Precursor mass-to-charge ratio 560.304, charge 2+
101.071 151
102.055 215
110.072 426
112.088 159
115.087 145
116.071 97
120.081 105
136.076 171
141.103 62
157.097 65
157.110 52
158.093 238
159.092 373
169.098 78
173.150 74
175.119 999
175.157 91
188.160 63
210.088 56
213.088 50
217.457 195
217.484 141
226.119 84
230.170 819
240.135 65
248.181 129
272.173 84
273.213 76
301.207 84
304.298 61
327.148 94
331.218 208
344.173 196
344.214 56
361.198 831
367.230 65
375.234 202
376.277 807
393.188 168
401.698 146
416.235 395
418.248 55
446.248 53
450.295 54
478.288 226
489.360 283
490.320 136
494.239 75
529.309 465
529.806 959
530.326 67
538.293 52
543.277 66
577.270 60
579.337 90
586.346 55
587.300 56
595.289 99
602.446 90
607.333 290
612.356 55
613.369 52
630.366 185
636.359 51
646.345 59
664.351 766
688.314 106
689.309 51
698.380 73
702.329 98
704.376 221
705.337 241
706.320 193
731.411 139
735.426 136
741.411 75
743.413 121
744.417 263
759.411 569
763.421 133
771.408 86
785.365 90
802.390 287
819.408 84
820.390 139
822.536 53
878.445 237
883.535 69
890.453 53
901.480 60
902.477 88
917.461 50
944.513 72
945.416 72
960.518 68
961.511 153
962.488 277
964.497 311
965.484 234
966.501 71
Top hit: [+229.1629]-ADITEWR - 99%
Modifications: a TMT 6/10/11-plex tag on the N-terminus | Chemical formula: C47[13C]4H79N12[15N]O15 | Share of listed intensity explained: 33% | Bond coverage: 5 of 6 | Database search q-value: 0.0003 | Species: Rattus norvegicus
Identified fragments: y1+ = 175.119; y2+ = 361.198; y5+ = 704.376; y6+ = 819.408; b1+ = 301.207; b2+ = 416.235; b4+ = 630.366; b5+ = 759.411; y1-H2O+ = 157.110; y1-NH3+ = 158.093; y2-NH3+ = 344.173; y6-NH3++ = 401.698; b4-H2O+ = 612.356; b5-H2O+ = 741.411; a1+ = 273.213; a5+ = 731.411; imm. E = 102.055; imm. R-NH3 = 112.088; imm. W = 159.092; cleaved tag = 230.170

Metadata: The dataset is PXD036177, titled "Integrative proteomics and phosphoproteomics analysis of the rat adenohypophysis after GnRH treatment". The sample originates from Rattus norvegicus. Sample conditions: material: adenohypophysis; multiplexed conditions: negative control and GnRH (gonadorelin) treated. The enzyme used for digestion was trypsin. Acquisition: HCD on Q Exactive HF.